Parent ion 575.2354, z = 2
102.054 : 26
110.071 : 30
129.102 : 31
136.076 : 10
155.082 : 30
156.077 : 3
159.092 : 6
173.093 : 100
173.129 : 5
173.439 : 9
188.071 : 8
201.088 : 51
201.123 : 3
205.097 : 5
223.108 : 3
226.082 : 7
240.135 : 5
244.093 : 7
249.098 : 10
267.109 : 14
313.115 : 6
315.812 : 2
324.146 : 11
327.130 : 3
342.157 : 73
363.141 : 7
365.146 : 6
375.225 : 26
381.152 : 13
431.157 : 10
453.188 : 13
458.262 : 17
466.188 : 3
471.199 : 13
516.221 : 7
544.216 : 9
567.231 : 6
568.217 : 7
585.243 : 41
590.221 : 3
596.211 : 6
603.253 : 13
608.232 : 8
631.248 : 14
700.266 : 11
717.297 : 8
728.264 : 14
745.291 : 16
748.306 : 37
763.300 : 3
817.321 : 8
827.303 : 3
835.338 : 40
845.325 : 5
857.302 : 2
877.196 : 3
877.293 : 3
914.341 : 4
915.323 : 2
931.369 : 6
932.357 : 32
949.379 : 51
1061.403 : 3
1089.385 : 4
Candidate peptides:
  AENSYNEHW 0.99
Modified residues: none; Chemical formula: C50H64N14O18; Theoretical neutral mass: 1148.4523 Da; Precursor mass error: +3.4 ppm; Backbone bonds with an ion: 7 of 8; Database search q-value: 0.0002; Protein: Tumor necrosis factor receptor superfamily member 3 (LTBR, P36941); Protein positions: 84-92; Taxon: Homo sapiens; Observed mass: 1148.456 Da
Assigned peaks:
  102.054 Imm-E
  110.071 Imm-H
  136.076 Imm-Y
  159.092 Imm-W
  173.093 a2
  201.088 b2
  205.097 y1
  226.082 int(EN-H2O)
  244.093 int(EN)
  249.098 int(EH-H2O)
  267.109 int(EH)
  324.146 y2-H2O
  342.157 y2
  363.141 int(NEH-H2O)
  365.146 int(NSY)
  381.152 int(NEH)
  453.188 y3-H2O
  466.188 y7-H2O²⁺
  471.199 y3
  544.216 int(YNEH)
  567.231 y4-H2O
  568.217 y4-NH3
  585.243 y4
  748.306 y5
  817.321 y6-H2O
  835.338 y6
  931.369 y7-H2O
  932.357 y7-NH3
  949.379 y7
  1061.403 y8-NH3

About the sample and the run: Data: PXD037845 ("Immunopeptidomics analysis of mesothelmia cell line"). The biological source of the sample is Homo sapiens. The peptides were measured without protease digestion. Instrument = Orbitrap Fusion.